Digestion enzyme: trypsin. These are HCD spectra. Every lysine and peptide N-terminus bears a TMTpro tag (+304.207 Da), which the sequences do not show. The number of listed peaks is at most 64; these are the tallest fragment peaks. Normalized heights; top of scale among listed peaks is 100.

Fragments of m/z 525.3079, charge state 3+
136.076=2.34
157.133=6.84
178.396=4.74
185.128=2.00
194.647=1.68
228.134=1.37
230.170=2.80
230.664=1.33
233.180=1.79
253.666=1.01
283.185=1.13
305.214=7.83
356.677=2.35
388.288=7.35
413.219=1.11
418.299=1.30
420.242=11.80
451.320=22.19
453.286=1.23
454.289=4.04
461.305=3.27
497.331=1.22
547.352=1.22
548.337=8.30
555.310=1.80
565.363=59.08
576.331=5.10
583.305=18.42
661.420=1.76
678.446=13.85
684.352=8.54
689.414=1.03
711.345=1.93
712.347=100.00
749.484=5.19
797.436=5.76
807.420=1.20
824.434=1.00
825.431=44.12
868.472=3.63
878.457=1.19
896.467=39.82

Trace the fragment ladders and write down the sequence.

The neutral mass is 1572.902 Da for the 3+ precursor at m/z 525.3079.

y ions: C-terminus first, starting mass water plus a proton (19.018):
y1 451.320: +432.302 = K(+304.21)
y2 565.363: +114.043 = N
y3 678.446: +113.083 = L/I
y4 749.484: +71.038 = A
Last y ion to whole peptide (MH+): 824.43 = a gap of unknown composition

Reading from the N-terminal end, the b series starts at a proton (1.007):
b1 420.242: +419.235 = D with the terminal +304.21
b2 583.305: +163.063 = Y
b3 712.347: +129.042 = E
b4 825.431: +113.084 = L/I
b5 896.467: +71.036 = A
End of the b ladder to MH+ - H2O: 659.43 = a gap of unknown composition

Calculated mass 1572.901 Da; matched peptide DYELAINK. The masses do not tell L from I, so that choice is not read from the ladders.

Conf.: 99%
Explained peaks: b3 at 712.347, y2 at 565.363, b4 at 825.431, b5 at 896.467, y1 at 451.320, b2 at 583.305, y3 at 678.446, b1 at 420.242, a3 at 684.352, y2-NH3 at 548.337, tag ion at 305.214, int. LA-CO at 157.133, a4 at 797.436, y4 at 749.484, a5 at 868.472, Y immonium at 136.076, int. LA at 185.128, a2 at 555.310, y3-NH3 at 661.420, int. IN at 228.134, y2-H2O at 547.352, b4-H2O at 807.420, b5-H2O at 878.457, y2 2+ at 283.185